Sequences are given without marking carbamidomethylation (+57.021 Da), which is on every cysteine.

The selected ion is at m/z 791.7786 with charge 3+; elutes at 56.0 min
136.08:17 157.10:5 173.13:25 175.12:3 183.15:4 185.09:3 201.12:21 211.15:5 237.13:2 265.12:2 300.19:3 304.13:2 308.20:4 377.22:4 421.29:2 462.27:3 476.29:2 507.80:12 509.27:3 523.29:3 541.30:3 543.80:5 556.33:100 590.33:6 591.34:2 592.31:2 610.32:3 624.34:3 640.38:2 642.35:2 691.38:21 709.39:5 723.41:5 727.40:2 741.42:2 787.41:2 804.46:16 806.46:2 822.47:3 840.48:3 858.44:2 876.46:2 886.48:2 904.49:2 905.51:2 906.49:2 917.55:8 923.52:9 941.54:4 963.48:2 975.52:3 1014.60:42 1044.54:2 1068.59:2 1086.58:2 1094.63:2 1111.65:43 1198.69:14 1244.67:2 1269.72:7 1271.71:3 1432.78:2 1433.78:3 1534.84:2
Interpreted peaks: y1 at 175.12 | y3 at 377.22 | y4 at 476.29 | y5 at 590.33 | y6 at 691.38 | y7 at 804.46 | y8 at 917.55 | y9 at 1014.60 | y9^2 at 507.80 | y10 at 1111.65 | y10^2 at 556.33 | y11 at 1198.69 | y12 at 1269.72 | y13 at 1432.78 | b2 at 201.12 | b3 at 300.19 | b6 at 541.30 | b8 at 727.40 | b9 at 840.48 | b10 at 941.54 | y10-17 at 1094.63 | b6-18 at 523.29 | b7-18 at 610.32 | b8-18 at 709.39 | b9-18 at 822.47 | b10-18 at 923.52 | b11-18 at 1086.58 | a2 at 173.13 | int. VG at 157.10 | int. PL-28 at 183.15 | int. PS at 185.09 | int. PL at 211.15 | int. TY-28 at 237.13 | int. TY at 265.12 | int. PPL at 308.20 | int. PPLI at 421.29 | immonium Y at 136.08 | y13 iso1 at 1433.78
Ranked matches:
  TVVGPSSVLTYASPPLITNVTTR [99%]
Modified residues: none
Formula: C106H177N27O34
Monoisotopic mass: 2372.2951 Da
Intensity explained: 87%
Protein: POU domain class 2-associating factor 1 (POU2AF1, Q16633)

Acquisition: Derived from Homo sapiens. How were the ions fragmented? By HCD.